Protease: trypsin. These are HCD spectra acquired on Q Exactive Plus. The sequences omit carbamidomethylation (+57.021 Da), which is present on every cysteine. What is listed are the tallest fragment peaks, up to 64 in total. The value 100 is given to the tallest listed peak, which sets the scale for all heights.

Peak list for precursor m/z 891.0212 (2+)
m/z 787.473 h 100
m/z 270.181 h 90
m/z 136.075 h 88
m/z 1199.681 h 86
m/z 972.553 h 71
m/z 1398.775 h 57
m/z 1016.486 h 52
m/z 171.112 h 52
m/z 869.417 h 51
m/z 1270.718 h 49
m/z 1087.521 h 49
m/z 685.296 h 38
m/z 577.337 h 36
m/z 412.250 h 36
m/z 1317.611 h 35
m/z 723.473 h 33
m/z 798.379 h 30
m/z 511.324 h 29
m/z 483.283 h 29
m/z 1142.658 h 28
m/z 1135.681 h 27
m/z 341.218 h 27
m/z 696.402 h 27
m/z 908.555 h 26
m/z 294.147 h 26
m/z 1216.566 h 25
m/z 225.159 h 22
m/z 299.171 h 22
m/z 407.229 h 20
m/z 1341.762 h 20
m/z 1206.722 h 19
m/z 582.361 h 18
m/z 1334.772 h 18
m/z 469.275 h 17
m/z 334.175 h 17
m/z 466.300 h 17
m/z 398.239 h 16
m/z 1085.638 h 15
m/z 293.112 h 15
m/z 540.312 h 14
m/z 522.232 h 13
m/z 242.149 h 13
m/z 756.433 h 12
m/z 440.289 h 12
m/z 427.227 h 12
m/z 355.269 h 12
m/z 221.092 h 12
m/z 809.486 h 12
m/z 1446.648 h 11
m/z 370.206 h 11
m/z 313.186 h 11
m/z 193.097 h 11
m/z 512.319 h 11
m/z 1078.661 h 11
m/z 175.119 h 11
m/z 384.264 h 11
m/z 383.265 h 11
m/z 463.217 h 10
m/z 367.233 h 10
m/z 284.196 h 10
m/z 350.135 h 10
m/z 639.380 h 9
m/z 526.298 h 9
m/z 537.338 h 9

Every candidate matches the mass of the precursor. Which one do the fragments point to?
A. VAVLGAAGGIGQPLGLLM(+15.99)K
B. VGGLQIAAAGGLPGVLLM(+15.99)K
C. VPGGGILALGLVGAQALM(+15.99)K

Option A.

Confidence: 0.99
Matched peaks:
171.11: b2
242.15: int. LGA
270.18: b3
284.20: int. AVL
294.15: y2
299.17: int. IGQ
313.19: int. LGAA
341.22: int. AVLG
355.27: a4
383.27: b4
407.23: y3
440.29: b5
511.32: b6
577.34: y5
582.36: b7
639.38: b8
696.40: b9
723.47: y7-CH4SO
756.43: y16++
787.47: y7
809.49: b10
908.56: y9-CH4SO
972.55: y9
1078.66: y11-CH4SO
1085.64: y10
1135.68: y12-CH4SO
1142.66: y11
1199.68: y12
1206.72: y13-CH4SO
1270.72: y13
1334.77: y15-CH4SO
1341.76: y14
1398.78: y15
Likely interfering peptide: LGYETEAFAIYDTMR [z=2] - y1 175.12, b3 334.18, b4 463.22, y4 522.23, y5 685.30, y6 798.38, y7 869.42, y8 1016.49, y9 1087.52, y10 1216.57, y11 1317.61, y12 1446.65